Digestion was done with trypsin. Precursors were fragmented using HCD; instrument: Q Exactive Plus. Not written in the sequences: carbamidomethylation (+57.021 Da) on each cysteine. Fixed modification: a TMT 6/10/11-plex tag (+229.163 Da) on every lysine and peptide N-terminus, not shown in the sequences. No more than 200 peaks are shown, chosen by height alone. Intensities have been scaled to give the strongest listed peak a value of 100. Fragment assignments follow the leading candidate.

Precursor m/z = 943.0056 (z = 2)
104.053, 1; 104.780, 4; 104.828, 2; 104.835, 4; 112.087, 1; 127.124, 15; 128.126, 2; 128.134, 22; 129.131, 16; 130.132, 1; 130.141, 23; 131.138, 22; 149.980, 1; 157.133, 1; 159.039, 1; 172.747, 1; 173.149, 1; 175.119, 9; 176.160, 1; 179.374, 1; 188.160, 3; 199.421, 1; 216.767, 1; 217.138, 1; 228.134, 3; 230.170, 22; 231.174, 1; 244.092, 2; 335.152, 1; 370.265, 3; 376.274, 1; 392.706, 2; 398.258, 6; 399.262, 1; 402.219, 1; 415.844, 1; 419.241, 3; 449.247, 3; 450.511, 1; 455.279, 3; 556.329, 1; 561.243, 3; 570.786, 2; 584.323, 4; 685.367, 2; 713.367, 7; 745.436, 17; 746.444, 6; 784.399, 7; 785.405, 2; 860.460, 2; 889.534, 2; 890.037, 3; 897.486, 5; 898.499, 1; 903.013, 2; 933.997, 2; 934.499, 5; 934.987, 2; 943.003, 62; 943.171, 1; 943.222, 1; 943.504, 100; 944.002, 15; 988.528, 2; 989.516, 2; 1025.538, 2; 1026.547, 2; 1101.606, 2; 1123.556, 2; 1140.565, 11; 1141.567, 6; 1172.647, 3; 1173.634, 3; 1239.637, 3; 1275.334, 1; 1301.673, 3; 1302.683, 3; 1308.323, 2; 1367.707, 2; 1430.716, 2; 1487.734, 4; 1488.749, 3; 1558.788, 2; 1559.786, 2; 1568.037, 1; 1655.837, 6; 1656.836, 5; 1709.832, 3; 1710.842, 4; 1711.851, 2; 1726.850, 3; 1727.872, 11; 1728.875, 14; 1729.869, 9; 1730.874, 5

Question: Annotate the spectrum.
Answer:
mz,ion
175.119,y1 +R
419.241,y3 +ML
745.436,y6 +VQV
860.460,y7 +D
988.528,y8 +Q
1101.606,y9 +L
1172.647,y10 +A
1301.673,y11 +E
1430.716,y12 +E
1487.734,y13 +G
1558.788,y14 +A
398.258,b2 +PA
455.279,b3 +G
584.323,b4 +E
713.367,b5 +E
784.399,b6 +A
897.486,b7 +L
1025.538,b8 +Q
1140.565,b9 +D
1239.637,b10 +V
1367.707,b11 +Q
402.219,y3-NH3
1123.556,b9-NH3
370.265,a2
556.329,a4
685.367,a5
933.997,p-H2O 2+
934.499,p-NH3 2+
943.003,p 2+
228.134,internal-VQ
244.092,internal-QD
104.053,imm. M
112.087,imm. R-NH3
230.170,whole tag
127.124,reporter ion
128.126,reporter ion
128.134,reporter ion
129.131,reporter ion
130.132,reporter ion
130.141,reporter ion
131.138,reporter ion
231.174,whole tag 13C
399.262,b2 13C
746.444,y6 13C
785.405,b6 13C
943.504,p 2+ 13C
944.002,p 2+ 13C2
1026.547,b8 13C
1141.567,b9 13C
1302.683,y11 13C
1488.749,y13 13C
1559.786,y14 13C

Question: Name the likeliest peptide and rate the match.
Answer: PAGEEALQDVQVMLR
ID confidence: 0.99